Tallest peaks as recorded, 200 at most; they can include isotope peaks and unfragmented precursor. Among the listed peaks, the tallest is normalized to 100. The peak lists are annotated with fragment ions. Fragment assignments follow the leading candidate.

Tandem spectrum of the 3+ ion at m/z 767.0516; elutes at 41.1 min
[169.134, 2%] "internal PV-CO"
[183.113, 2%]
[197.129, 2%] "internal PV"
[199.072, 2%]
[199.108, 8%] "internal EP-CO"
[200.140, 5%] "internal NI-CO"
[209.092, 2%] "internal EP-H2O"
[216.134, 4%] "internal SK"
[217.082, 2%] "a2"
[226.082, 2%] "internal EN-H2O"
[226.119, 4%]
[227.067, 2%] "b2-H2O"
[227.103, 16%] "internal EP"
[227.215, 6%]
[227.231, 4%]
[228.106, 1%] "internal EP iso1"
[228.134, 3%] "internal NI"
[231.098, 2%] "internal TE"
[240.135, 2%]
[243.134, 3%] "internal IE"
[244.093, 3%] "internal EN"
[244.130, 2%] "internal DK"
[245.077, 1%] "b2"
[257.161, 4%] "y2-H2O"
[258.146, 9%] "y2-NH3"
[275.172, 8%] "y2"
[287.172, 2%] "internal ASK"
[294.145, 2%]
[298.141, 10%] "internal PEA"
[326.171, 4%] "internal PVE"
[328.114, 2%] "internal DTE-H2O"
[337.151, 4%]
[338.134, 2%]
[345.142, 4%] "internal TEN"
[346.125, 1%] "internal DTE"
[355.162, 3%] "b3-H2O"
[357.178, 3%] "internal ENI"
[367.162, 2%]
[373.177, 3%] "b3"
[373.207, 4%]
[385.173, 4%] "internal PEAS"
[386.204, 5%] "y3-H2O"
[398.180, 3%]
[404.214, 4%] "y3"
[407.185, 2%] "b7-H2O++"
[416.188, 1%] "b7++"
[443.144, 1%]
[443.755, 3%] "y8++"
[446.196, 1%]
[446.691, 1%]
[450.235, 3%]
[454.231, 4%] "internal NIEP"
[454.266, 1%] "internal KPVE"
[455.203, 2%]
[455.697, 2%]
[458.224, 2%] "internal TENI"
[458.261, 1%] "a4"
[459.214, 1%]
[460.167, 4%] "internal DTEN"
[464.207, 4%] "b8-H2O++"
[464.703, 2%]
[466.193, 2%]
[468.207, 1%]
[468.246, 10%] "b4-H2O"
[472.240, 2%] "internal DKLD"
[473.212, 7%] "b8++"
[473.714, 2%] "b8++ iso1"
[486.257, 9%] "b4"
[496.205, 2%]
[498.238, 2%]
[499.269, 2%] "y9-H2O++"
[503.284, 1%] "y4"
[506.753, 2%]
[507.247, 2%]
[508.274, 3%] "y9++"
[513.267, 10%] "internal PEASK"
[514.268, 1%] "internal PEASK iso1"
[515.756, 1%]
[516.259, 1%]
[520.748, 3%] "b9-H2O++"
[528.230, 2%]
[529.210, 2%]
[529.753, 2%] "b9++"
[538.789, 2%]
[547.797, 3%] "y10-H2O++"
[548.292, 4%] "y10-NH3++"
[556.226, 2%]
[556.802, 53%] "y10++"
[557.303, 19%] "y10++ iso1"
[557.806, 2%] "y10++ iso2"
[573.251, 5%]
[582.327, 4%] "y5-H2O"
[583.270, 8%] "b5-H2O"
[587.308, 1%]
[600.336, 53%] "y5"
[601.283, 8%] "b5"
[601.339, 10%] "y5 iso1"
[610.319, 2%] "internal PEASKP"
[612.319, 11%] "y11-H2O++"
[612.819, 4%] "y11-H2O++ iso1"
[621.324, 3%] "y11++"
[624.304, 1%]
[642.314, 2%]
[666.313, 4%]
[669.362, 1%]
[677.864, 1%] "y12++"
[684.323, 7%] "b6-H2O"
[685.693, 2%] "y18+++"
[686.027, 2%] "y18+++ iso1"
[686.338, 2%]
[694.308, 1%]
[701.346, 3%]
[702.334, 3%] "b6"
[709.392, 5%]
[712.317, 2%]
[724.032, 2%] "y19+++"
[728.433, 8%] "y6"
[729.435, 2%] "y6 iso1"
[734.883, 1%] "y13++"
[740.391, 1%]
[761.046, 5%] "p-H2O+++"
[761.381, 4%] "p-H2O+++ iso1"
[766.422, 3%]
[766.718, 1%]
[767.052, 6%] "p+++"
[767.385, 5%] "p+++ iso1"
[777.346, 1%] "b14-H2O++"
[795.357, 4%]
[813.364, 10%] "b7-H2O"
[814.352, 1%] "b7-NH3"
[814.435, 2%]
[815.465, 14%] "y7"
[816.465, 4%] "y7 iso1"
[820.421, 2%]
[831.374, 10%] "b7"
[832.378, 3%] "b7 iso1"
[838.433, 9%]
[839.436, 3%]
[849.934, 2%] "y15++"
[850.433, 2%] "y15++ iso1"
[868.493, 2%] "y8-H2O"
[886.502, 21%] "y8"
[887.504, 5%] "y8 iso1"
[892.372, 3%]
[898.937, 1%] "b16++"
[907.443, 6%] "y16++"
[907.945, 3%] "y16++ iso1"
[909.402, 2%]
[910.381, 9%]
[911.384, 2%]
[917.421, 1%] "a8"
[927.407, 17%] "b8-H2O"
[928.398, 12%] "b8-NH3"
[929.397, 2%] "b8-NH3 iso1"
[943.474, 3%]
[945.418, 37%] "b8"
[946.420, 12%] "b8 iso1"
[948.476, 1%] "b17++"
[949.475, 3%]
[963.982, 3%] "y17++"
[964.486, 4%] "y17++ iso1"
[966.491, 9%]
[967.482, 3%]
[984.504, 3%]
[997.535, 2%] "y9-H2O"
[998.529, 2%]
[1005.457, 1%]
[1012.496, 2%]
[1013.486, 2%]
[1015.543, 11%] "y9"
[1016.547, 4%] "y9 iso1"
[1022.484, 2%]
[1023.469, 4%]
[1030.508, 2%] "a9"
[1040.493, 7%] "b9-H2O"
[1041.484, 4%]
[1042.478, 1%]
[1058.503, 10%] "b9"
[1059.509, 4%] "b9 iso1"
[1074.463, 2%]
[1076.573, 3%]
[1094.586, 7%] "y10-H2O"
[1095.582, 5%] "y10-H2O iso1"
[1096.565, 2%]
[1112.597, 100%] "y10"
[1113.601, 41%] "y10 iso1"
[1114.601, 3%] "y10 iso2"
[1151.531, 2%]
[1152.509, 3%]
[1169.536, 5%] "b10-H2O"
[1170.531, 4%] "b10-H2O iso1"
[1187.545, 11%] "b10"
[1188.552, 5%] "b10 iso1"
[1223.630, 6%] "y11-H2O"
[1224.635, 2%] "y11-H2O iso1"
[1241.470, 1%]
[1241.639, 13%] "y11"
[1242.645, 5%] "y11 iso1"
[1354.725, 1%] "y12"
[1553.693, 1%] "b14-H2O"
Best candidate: EDKLDTENIEPEASKPVEQK, probability 99%
Modifications: none
Elemental formula: C97H159N25O39
Calculated monoisotopic mass: 2298.1227 Da
Intensity explained: 82%
Backbone bonds with an ion: 18 of 19
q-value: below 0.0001
Source protein: Eukaryotic translation initiation factor 4 gamma 1a isoform X1 (eif4g1a, A0A8M3B020)
Protein positions: 608-627
Order taken from the database: Q19-K20

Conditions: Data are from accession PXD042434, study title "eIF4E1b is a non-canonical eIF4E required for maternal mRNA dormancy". Origin (species): Danio rerio. The digest was prepared with trypsin. Fragmentation = HCD.